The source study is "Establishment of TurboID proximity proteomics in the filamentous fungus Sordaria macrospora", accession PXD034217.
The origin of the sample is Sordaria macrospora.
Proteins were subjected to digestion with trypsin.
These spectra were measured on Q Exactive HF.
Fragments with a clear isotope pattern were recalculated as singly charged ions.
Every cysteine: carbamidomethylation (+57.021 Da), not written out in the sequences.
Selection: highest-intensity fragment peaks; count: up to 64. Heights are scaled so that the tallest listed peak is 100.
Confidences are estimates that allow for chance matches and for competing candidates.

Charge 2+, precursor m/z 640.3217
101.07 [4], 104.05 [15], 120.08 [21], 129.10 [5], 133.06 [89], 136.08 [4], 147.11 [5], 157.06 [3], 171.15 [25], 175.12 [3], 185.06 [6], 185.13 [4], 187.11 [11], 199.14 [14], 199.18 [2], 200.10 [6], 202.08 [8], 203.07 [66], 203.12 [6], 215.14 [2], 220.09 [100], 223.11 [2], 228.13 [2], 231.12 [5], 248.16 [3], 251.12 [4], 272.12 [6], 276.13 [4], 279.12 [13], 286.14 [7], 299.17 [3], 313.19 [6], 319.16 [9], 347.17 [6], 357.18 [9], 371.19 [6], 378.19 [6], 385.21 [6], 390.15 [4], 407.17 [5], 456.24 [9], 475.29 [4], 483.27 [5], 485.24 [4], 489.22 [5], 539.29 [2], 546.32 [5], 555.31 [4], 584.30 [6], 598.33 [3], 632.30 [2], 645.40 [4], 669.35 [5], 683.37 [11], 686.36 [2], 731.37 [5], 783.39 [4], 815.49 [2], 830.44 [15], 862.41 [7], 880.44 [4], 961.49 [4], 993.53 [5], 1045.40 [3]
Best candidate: VVGDLAQFMVSN
Match probability: 99%
Not ruled out: none
Mods: none
Molecular formula: C56H90N14O18S
Precursor error: +0.8 ppm
Explained intensity: 79%
Bond coverage: 8 of 11
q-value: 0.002
From protein: Pyruvate carboxylase (SMACR_05967, A0A8S8ZUM7)
Location: 883-894
Termini: one end was not made by the enzyme
Peak annotations: imm. Q (101.07); imm. M (104.05); imm. F (120.08); y1 (133.06); a2 (171.15); int LA (185.13); int VS (187.11); b2 (199.14); int AQ (200.10); y2-H2O (202.08); y2-NH3 (203.07); int MV-CO (203.12); y2 (220.09); int MV (231.12); int FM-CO (251.12); int VGD (272.12); int QF (276.13); int FM (279.12); int GDL (286.14); int LAQ (313.19); y3 (319.16); int AQF (347.17); int GDLA (357.18); b4 (371.19); int FMV (378.19); int VGDL (385.21); int QFM (407.17); b6 (555.31); b7 (683.37); b8 (830.44); b9 (961.49)